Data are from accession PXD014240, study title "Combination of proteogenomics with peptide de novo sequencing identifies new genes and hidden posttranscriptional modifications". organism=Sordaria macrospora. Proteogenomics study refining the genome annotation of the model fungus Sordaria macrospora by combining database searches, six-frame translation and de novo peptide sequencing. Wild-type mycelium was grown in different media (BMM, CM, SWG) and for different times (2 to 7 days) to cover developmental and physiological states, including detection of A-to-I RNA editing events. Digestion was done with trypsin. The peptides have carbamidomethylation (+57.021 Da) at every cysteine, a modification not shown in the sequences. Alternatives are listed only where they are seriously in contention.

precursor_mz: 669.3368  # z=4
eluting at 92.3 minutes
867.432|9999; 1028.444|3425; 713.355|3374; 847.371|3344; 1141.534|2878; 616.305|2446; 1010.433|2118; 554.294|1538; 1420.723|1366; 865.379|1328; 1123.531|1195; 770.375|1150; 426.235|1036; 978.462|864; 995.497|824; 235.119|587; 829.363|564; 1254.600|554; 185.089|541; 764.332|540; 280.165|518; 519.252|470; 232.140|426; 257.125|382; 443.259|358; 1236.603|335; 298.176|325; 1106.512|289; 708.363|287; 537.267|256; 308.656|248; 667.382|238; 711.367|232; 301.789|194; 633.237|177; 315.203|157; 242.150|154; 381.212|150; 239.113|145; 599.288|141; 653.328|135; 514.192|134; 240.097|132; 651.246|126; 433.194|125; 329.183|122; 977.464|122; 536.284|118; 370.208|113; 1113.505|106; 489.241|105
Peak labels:
y2	232.140
y5	519.252
y6	616.305
y6²⁺	308.656
y7	713.355
y8	770.375
y9	867.432
y10	995.497
y11	1123.531
y14	1420.723
b2	235.119
b5	651.246
b6	764.332
b7	865.379
b7²⁺	433.194
b8	1028.444
b9	1141.534
b10	1254.600
y6-NH3	599.288
y10-H2O	977.464
y10-NH3	978.462
y10-H2O²⁺	489.241
y11-NH3	1106.512
y13-H2O²⁺	653.328
b5-H2O	633.237
b7-H2O	847.371
b8-H2O	1010.433
b10-H2O	1236.603
int(LQ)	242.150
int(QQ)	257.125
int(LPS-H2O)	280.165
int(LPS)	298.176
int(SLQ)	329.183
int(LQQ)	370.208
int(PSLQ)	426.235
int(PWDD)	514.192
int(PSLQQ)	554.294
Peptide: HPWDDITYLLPSLQQPGPPGTEGR
Chance of being right: 99%
Modified residues: none
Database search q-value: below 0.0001
Order not shown by the fragments: H1-P2, W3-D5, P11-L13, G20-E22, G23-R24